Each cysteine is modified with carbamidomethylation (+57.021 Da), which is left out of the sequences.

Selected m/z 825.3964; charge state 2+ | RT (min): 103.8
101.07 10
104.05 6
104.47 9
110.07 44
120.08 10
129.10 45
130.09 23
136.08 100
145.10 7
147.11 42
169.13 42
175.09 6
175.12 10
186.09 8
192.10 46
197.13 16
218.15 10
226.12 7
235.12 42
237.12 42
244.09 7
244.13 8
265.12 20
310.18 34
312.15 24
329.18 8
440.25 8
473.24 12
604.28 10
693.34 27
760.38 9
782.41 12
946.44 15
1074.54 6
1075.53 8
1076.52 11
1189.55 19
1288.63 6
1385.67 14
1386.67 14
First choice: YTPVDKDQVMYYK
Estimated confidence: 0.99
Modifications: none; Precursor mass error: -1.5 ppm; Matched intensity: 65%; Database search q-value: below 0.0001; Source protein: Pyruvate dehydrogenase E1 component (aceE, A0ABR4RFW5); Precursor neutral mass: 1648.778 Da
Peak labels:
imm Q	101.07
imm M	104.05
y(1)-H2O	129.10
y(1)-NH3	130.09
imm Y	136.08
y(1)	147.11
PV-CO internal	169.13
PV internal	197.13
a(2)	237.12
DQ internal	244.09
DK internal	244.13
b(2)	265.12
y(2)	310.18
PVD internal	312.15
PVDK internal	440.25
y(3)	473.24
y(4)	604.28
y(11)++	693.34
y(7)	946.44
y(8)	1074.54
y(9)	1189.55
y(10)	1288.63

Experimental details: The sample originates from Bordetella bronchiseptica. Experimental condition: material: cells; medium: Stainer-Scholte medium. The proteins were cleaved with trypsin. Note that the instrument was Q Exactive.